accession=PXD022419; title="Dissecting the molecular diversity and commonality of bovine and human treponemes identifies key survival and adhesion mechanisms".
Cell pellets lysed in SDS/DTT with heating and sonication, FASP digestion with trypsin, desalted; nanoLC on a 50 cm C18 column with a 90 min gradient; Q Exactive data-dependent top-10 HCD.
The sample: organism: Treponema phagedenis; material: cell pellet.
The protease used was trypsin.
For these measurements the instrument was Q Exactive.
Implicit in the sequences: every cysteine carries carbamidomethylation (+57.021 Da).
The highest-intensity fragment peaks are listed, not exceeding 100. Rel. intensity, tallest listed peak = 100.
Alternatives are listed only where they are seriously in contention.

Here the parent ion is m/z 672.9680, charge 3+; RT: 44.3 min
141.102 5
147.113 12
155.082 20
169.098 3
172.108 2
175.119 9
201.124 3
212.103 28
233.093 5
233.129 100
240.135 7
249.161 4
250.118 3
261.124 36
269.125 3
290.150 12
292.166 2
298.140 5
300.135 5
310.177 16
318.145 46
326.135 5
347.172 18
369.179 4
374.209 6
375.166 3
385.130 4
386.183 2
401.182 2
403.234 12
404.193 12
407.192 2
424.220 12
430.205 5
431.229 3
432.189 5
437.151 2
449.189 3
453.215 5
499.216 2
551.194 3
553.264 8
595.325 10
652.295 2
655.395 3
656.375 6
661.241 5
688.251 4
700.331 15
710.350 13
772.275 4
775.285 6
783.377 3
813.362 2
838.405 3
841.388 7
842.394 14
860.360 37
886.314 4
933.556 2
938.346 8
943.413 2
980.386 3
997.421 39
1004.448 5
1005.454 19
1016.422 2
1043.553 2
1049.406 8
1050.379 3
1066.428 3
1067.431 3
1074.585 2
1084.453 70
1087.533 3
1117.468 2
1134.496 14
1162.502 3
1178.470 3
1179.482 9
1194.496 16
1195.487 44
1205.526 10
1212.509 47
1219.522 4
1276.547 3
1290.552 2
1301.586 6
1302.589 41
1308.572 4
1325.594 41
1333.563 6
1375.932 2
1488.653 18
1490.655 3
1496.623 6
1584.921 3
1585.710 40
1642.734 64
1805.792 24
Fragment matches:
147.11: y1
155.08: int. GP
212.10: b3
233.13: int. PY-CO
261.12: int. PY
292.17: y2-H2O
310.18: y2
318.15: int. GPY
347.17: a4
374.21: int. PYI
375.17: b4
385.13: int. SHC
404.19: a5
407.19: y3-NH3
424.22: y3
431.23: int. GPYI
432.19: b5
437.15: int. CFE
499.22: y7 2+
551.19: int. CFEN
553.26: y4
700.33: y5
813.36: y13-NH3 2+
860.36: y6
943.41: y15-NH3 2+
980.39: y7-NH3
997.42: y7
1067.43: y8-NH3
1084.45: y8
1194.50: y9-H2O
1195.49: y9-NH3
1212.51: y9
1308.57: y10-NH3
1325.59: y10
1488.65: y11
1585.71: y12
1642.73: y13
1805.79: y14
Match: GGPYGPYIQSHCFENYK
Match probability: 0.99
Competing matches: none in contention
Chemical formula: C92H125N23O27S
Monoisotopic mass: 2015.8836 Da
Matched intensity: 69%
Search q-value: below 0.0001
Measured neutral mass: 2015.882 Da
Residues whose order the peaks leave open: G1-P3
Probable second peptide in the scan: EKEVDIPAEYMDEYKR (3+), giving y1 175.12, y4 595.33, y5 710.35, y6 841.39, y7 1004.45, y10 1301.59